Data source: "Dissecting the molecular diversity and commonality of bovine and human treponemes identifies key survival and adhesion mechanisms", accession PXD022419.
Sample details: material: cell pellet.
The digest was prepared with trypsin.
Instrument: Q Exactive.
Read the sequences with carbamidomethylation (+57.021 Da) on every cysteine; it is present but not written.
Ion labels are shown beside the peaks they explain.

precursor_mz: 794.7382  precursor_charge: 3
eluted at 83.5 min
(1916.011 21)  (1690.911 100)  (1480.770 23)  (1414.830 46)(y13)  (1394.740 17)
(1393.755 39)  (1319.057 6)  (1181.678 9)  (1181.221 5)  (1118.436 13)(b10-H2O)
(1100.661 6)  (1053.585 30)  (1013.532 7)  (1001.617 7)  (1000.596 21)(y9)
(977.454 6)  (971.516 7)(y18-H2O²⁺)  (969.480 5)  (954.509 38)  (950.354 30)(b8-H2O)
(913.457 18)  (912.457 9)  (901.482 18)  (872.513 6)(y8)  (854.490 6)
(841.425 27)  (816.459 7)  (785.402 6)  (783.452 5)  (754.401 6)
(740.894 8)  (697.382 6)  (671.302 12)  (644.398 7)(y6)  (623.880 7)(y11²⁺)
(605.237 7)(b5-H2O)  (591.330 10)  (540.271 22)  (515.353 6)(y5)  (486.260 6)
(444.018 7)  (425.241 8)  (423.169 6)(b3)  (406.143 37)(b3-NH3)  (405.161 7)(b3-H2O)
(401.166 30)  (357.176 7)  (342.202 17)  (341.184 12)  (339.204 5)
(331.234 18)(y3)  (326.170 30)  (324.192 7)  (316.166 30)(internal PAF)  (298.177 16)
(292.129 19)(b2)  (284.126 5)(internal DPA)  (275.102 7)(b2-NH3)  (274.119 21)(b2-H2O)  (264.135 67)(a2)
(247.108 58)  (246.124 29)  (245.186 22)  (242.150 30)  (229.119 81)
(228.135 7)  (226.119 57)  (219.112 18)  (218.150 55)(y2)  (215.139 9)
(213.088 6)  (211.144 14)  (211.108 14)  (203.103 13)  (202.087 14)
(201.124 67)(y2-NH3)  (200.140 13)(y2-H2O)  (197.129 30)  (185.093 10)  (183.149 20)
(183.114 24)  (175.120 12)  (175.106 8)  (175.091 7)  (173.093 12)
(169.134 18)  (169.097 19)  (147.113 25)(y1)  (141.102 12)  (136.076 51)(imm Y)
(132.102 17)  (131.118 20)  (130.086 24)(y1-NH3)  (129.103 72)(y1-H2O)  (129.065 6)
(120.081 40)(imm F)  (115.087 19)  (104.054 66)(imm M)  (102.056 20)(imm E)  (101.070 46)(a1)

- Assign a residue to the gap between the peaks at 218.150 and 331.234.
  The observed gap, 113.084, agrees with the residue mass of leucine or isoleucine (L/I), 113.084.

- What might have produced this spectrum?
  QYMAEETDPAFVKEVEALIAK
Estimated probability: 0.99